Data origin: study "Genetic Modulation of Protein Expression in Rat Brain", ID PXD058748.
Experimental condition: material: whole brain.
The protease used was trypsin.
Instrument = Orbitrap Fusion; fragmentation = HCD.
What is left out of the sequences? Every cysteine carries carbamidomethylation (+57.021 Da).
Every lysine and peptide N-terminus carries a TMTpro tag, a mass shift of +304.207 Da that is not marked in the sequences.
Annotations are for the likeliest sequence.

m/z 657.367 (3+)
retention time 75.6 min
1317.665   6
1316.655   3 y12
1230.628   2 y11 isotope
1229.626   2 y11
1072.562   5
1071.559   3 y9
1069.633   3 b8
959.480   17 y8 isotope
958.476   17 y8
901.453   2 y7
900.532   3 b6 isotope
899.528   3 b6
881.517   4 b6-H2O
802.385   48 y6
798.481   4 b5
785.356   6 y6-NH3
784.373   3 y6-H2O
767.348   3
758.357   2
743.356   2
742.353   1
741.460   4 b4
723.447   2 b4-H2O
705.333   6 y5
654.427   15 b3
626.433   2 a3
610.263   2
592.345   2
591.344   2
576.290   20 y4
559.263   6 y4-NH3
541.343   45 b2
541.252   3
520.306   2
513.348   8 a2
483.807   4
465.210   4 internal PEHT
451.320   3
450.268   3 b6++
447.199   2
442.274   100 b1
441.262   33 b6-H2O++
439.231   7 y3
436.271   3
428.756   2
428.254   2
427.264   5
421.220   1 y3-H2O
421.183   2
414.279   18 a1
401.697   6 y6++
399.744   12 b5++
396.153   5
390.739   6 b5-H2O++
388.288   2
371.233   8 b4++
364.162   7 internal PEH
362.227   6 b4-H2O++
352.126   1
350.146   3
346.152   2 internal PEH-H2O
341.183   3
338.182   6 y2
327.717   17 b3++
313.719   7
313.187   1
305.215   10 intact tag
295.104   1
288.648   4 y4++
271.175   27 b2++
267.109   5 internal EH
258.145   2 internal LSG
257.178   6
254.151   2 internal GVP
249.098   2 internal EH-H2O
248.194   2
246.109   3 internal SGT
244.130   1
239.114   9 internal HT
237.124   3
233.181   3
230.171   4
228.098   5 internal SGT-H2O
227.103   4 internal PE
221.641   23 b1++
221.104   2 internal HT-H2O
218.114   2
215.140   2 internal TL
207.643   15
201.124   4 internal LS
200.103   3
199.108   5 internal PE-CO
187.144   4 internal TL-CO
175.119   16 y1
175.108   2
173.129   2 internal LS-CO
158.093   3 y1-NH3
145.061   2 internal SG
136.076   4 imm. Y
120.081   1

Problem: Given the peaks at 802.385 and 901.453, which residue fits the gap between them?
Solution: They sit 99.068 apart, and that matches valine (V) (residue mass 99.068).

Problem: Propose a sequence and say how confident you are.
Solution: HVLSGTLGVPEHTYR
Certainty: 99%

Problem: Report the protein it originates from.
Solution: Thy-1 membrane glycoprotein (Thy1, P01830), residues 61 to 75.

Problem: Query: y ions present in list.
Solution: y1, y2, y3, y4, y5, y6, y7, y8, y9, y11 and y12.

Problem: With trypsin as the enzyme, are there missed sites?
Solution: None.

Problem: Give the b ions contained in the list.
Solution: b1, b2, b3, b4, b5, b6 and b8.